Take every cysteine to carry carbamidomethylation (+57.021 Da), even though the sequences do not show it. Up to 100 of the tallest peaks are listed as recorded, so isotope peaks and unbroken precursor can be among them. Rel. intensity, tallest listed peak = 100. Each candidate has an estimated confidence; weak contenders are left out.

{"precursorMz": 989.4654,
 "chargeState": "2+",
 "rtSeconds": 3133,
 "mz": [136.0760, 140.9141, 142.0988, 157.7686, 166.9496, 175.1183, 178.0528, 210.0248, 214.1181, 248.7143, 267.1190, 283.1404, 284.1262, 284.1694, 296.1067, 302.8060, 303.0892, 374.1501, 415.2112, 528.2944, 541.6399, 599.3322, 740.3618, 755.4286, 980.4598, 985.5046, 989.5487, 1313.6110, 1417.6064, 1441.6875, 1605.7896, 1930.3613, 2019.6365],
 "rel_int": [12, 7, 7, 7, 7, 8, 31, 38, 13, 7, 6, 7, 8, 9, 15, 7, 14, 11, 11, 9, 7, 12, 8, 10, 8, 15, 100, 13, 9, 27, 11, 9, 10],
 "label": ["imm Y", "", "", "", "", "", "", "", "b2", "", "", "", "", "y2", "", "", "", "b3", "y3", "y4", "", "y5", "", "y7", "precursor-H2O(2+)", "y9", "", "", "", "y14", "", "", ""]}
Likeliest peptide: VNCYGANDVTEGVAIMHK
Chance of being right: 0.99
Lower-ranked matches: none
Error: +3.9 ppm
Intensity explained: 29%
Cleavages seen: 9 of 17
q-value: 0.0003
Precursor neutral mass: 1976.916 Da
Residues the ladder does not order: V1-N2, G5-V9, T10-E11, G12-V13, H17-K18

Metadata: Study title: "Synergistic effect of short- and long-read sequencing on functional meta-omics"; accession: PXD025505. The sample: organism: human gut metagenome; material: feces; clinical group: healthy; extract: protein fraction from sequential DNA/RNA/protein extraction, in-gel tryptic digest. Protein digestion was performed with trypsin. Acquisition instrument: Q Exactive HF.